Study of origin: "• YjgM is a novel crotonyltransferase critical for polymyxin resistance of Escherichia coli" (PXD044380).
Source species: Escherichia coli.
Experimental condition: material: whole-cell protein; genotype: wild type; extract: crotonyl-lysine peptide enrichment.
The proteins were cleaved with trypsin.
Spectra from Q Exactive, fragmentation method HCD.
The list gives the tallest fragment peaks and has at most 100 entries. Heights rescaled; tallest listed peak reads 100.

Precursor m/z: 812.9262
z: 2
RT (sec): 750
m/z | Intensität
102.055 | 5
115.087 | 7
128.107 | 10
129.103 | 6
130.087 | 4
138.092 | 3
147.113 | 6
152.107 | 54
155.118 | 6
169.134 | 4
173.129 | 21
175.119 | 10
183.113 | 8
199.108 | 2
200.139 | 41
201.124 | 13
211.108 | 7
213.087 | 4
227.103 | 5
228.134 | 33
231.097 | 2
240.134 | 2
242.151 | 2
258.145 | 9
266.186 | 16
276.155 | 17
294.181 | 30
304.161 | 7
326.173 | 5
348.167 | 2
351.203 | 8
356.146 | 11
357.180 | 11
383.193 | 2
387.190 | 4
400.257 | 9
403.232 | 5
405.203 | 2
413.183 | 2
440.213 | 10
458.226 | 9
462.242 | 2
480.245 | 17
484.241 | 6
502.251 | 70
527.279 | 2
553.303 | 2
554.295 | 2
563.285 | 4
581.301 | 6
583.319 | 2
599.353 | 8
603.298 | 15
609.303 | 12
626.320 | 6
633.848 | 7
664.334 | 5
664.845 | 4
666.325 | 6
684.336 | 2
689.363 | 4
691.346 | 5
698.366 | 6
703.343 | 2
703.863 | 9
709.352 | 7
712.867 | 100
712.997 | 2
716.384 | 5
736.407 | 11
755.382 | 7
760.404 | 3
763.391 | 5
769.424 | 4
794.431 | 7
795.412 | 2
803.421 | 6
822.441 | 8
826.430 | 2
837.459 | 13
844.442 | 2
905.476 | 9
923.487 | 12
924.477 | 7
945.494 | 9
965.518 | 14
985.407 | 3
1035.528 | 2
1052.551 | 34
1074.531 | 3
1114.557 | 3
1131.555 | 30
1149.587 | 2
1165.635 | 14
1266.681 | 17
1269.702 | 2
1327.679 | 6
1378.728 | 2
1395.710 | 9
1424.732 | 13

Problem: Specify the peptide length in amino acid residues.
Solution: Its length is 14 residues.

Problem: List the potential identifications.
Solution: VTPK(+68.03)GETQLTPEEK
Confidence in the match: 99%

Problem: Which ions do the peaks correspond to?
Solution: 102.055 (imm(E)); 129.103 (y1-H2O); 130.087 (y1-NH3); 147.113 (y1); 173.129 (a2); 183.113 (b2-H2O); 201.124 (b2); 258.145 (y2-H2O); 276.155 (y2); 351.203 (int. PK(+68.03)G); 356.146 (int. PEE); 383.193 (int. K(+68.03)GE); 387.190 (y3-H2O); 405.203 (y3); 480.245 (int. PK(+68.03)GE); 484.241 (y4-H2O); 502.251 (y4); 553.303 (b10-H2O^2); 603.298 (y5); 664.334 (y11^2); 698.366 (y6-H2O); 703.863 (y12-H2O^2); 709.352 (int. PK(+68.03)GETQ); 712.867 (y12^2); 716.384 (y6); 763.391 (y13^2); 826.430 (y7-H2O); 844.442 (y7); 945.494 (y8); 1074.531 (y9); 1131.555 (y10); 1327.679 (y11); 1424.732 (y12)

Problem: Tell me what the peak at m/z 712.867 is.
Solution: m/z 712.867 is assigned as y12^2, that is, the last 12 residues (PKGETQLTPEEK), charge 2+.

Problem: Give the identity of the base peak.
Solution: The ion at m/z 712.867 is y12^2, corresponding to the last 12 residues (PKGETQLTPEEK), charge 2+.